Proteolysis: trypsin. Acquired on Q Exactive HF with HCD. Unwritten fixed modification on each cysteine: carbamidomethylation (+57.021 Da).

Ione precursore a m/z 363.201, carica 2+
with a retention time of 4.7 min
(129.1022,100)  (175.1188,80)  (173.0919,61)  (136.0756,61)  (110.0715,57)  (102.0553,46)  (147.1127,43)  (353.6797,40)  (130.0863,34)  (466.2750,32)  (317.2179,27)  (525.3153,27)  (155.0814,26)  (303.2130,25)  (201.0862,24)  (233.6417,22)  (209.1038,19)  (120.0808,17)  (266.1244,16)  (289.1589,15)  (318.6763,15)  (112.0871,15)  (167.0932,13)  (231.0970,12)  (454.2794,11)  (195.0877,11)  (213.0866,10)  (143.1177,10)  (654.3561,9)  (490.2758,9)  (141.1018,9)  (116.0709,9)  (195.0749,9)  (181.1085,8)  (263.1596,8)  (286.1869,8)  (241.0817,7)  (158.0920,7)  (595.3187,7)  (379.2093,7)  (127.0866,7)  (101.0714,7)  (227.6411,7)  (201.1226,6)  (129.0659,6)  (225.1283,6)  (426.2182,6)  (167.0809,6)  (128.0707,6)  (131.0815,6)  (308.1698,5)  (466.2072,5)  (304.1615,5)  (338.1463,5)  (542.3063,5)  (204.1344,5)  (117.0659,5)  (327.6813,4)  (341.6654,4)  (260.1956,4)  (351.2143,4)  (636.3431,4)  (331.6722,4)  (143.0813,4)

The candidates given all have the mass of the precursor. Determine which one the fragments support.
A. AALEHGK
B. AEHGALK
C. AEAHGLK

Selected: C, AEAHGLK.

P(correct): 99%
Fragment matches: 129.1022 y1-H2O, 173.0919 a2, 110.0715 immonium H, 102.0553 immonium E, 147.1127 y1, 130.0863 y1-NH3, 317.2179 y3, 525.3153 y5, 201.0862 b2, 266.1244 int. AHG, 318.6763 y6-H2O^2+, 454.2794 y4, 654.3561 y6, 263.1596 y5^2+, 379.2093 int. AHGL, 227.6411 y4^2+, 308.1698 int. HGL, 466.2072 b5, 338.1463 int. EAH, 327.6813 y6^2+, 260.1956 y2, 636.3431 y6-H2O